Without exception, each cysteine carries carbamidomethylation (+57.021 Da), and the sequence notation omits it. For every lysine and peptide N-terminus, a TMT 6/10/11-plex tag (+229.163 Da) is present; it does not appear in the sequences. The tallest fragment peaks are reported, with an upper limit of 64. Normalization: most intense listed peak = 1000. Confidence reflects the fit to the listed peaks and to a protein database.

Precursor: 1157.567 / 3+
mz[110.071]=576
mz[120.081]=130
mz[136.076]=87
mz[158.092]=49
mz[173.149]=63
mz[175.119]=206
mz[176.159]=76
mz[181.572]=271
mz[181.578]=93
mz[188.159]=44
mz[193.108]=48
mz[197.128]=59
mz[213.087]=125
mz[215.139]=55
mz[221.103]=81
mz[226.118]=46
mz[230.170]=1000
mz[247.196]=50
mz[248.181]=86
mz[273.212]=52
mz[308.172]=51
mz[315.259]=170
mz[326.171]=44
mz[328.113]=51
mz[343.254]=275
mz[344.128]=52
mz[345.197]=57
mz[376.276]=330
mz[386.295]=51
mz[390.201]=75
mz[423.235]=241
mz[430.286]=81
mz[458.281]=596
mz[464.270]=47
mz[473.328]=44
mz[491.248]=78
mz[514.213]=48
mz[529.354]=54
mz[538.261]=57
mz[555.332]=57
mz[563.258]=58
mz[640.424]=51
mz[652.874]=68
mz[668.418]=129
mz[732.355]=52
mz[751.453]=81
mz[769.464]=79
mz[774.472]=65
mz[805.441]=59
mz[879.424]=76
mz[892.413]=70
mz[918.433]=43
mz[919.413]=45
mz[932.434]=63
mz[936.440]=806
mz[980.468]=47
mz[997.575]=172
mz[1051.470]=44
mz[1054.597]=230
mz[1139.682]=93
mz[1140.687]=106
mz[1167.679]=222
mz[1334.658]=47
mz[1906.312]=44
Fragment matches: [(175.12, "y1"), (423.24, "y3"), (538.26, "y4"), (936.44, "y8"), (1051.47, "y9"), (1334.66, "y12"), (343.25, "b1"), (458.28, "b2"), (555.33, "b3"), (668.42, "b4"), (769.46, "b5"), (997.58, "b7"), (1054.60, "b8"), (1167.68, "b9"), (652.87, "b10^2+"), (158.09, "y1-NH3"), (918.43, "y8-H2O"), (919.41, "y8-NH3"), (751.45, "b5-H2O"), (315.26, "a1"), (430.29, "a2"), (640.42, "a4"), (1139.68, "a9"), (197.13, "int(LT-H2O)"), (213.09, "int(DP)"), (215.14, "int(LT)"), (308.17, "int(GLH)"), (326.17, "int(DPL)"), (328.11, "int(DPD)"), (344.13, "int(PDM)"), (514.21, "int(PATED)"), (110.07, "imm(H)"), (120.08, "imm(F)"), (230.17, "cleaved tag"), (1140.69, "a9 isotope")]
Interpretation: IDPLTLDGLHM[+15.9949]LNDPDMVLADPATEDTFR
Estimated probability: 50%
Runners-up: IDPLTLDGLHMLNDPDM[+15.9949]VLADPATEDTFR - 45%
Positional isomers that this scan does not fully resolve.
Measured neutral mass: 3469.679 Da

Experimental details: The analysed material came from Mus musculus. Recorded for this sample: strain: C57BL/6J background; material: hippocampus; time: postnatal day 20; extract: total proteome (phospho-enrichment flow-through), high-pH reversed-phase fraction; tmt mix: 5 control and 5 Ndr1/2 double knockout hippocampi; fraction: high-pH fraction 4. Digestion was done with trypsin. The peptide ions were fragmented by HCD; the mass spectrometer was Orbitrap Eclipse.